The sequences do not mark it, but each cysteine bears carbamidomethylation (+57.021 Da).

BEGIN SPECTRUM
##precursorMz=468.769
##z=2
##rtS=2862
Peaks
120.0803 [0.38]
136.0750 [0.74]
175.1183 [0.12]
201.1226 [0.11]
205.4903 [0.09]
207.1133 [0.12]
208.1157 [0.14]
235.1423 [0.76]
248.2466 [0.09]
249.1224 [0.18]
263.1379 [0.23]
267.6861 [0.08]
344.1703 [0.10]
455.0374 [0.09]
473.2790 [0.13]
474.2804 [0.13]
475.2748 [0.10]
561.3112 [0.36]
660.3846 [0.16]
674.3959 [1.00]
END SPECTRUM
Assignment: YVLSIWR
Est. probability: 0.95
Alternatives: none
Elemental formula: C46H69N11O10
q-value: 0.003
Protein match: SH2 domain-containing protein (CELE_Y37D8A.4, Q9XWW5)
Measured neutral mass: 935.523 Da
Fragment ions: 136.0750 imm(Y); 175.1183 y1; 201.1226 int. LS; 235.1423 a2; 263.1379 b2; 344.1703 y2-NH3; 474.2804 y3; 561.3112 y4; 674.3959 y5

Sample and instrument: Source species: Caenorhabditis elegans. Conditions of this sample: material: embryos; treatment: heat stress (26 °C); extract: GFP-Trap immunoprecipitation. Enzymatic digestion was performed using trypsin. Data were collected with HCD fragmentation on Orbitrap Exploris 480.